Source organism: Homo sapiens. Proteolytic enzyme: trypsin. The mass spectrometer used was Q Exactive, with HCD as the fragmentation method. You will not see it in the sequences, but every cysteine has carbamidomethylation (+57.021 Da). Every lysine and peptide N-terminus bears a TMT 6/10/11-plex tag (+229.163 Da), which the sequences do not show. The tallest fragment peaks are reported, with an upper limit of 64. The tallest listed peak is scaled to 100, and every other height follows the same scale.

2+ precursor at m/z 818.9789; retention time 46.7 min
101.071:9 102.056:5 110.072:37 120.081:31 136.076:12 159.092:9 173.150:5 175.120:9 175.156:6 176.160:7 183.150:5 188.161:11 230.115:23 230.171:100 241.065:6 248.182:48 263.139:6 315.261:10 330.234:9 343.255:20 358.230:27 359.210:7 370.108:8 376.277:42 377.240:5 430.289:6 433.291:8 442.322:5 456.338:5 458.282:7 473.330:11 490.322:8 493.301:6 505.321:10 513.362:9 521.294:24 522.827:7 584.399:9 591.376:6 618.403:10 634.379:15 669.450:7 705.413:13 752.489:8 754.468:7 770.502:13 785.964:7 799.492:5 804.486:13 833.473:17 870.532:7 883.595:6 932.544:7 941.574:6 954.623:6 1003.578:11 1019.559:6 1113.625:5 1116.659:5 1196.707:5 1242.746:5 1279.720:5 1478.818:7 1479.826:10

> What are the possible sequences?
QYLAQWLEK - almost certain, 99%

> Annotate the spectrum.
101.071 is Imm-Q | 102.056 is Imm-E | 136.076 is Imm-Y | 159.092 is Imm-W | 230.171 is cleaved tag | 330.234 is a1 | 358.230 is b1 | 376.277 is y1 | 493.301 is a2 | 505.321 is y2 | 521.294 is b2 | 618.403 is y3 | 634.379 is b3 | 705.413 is b4 | 804.486 is y4 | 833.473 is b5 | 932.544 is y5 | 1003.578 is y6 | 1019.559 is b6 | 1116.659 is y7 | 1279.720 is y8

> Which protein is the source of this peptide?
Signal transducer and activator of transcription 1-alpha/beta (STAT1, P42224), residues 32 to 40.

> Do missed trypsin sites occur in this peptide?
No missed sites.